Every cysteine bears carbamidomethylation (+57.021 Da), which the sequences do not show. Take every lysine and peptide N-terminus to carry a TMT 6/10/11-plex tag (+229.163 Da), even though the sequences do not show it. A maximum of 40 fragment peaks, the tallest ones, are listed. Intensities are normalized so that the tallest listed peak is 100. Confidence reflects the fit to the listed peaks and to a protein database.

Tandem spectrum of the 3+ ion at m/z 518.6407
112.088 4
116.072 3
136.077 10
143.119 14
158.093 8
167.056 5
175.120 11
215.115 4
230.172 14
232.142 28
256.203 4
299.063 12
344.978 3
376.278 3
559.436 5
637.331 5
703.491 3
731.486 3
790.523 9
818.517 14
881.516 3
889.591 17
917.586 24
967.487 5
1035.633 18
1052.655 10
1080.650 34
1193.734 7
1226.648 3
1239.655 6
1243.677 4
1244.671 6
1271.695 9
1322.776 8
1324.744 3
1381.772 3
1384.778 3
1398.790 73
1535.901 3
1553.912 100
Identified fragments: y1 +R (175.12); y2 +G (232.14); y5 +YIE (637.33); y9 (967.49); b3 +KGS (731.49); b4 +S (818.52); b5 +V (917.59); b6 +Y (1080.65); b7 +I (1193.73); b8 +E (1322.78); y1-NH3 (158.09); y2-NH3 (215.12); a1 (559.44); a3 (703.49); a4 (790.52); a5 (889.59); a6 (1052.66); parent (1553.91); imm. R-NH3 (112.09); imm. Y (136.08); tag ion (230.17)
Ranking:
#1 KGSSVYIEGR | very strong
Molecular formula: C63[13C]8H118N16[15N]2O20
Monoisotopic mass: 1552.8979 Da
Cleavages seen: 8 of 9
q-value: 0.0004
From protein: Single-stranded DNA-binding protein (ssb, P59927)
Organism: Cupriavidus necator
Neutral mass: 1552.900 Da
Residues the ladder does not order: G2-S3

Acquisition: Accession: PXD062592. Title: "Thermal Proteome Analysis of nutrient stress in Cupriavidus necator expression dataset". The sample was prepared from Cupriavidus necator H16. Conditions of this sample: strain: H16; material: cells. The digesting enzyme was trypsin. Measured on Q Exactive. Multiply charged fragments may be listed at their singly charged m/z, since the data were charge-deconvoluted.